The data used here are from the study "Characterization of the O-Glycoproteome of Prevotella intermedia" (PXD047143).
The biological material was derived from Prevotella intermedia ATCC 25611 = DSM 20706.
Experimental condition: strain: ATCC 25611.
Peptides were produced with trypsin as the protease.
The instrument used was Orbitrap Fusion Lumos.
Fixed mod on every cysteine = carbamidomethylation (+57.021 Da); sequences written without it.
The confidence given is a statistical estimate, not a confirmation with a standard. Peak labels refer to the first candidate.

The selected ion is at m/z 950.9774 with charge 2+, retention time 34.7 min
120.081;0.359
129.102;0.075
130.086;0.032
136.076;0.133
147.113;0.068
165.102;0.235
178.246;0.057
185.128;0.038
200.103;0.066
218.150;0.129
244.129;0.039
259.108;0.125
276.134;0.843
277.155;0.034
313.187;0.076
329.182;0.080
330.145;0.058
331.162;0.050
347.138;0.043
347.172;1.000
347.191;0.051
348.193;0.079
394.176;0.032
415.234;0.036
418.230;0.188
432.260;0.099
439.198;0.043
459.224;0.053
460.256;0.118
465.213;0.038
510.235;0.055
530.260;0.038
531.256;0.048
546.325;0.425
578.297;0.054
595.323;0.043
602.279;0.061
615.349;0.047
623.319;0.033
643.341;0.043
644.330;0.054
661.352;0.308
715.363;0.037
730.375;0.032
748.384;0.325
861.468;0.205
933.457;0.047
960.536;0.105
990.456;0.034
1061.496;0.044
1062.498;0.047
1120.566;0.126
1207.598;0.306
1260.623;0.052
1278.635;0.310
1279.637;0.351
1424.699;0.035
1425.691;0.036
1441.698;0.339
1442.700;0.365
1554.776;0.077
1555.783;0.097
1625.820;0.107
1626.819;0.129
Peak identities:
  147.113 y1+
  218.150 y2+
  347.191 y3+
  418.230 y4+
  546.325 y5+
  661.352 y6+
  748.384 y7+
  861.468 y8+
  960.536 y9+
  1120.566 y10+
  1207.598 y11+
  1278.635 y12+
  1441.698 y13+
  1625.820 y15+
  276.134 b2+
  347.172 b3+
  460.256 b4+
  623.319 b5+
  129.102 y1-H2O+
  130.086 y1-NH3+
  329.182 y3-H2O+
  643.341 y6-H2O+
  644.330 y6-NH3+
  730.375 y7-H2O+
  1260.623 y12-H2O+
  259.108 b2-NH3+
  330.145 b3-NH3+
  432.260 a4+
  595.323 a5+
  185.128 internal AL
  200.103 internal QA
  244.129 internal N[Deamidated]K
  277.155 internal LY
  313.187 internal QAL
  331.162 internal SN[Deamidated]K
  347.138 internal SCV
  348.193 internal ALY
  120.081 Imm-F
  136.076 Imm-Y
  1279.637 y12+ isotope
  1442.700 y13+ isotope
  1626.819 y15+ isotope
First choice: FQALYASCVLSN[Deamidated]KAEAK (almost certain, 98%)
Elemental formula: C84H133N21O27S
Precursor mass error: +0.1 ppm
Intensity explained: 86%
Cleavages seen: 15 of 16
Order not shown by the fragments: F1-Q2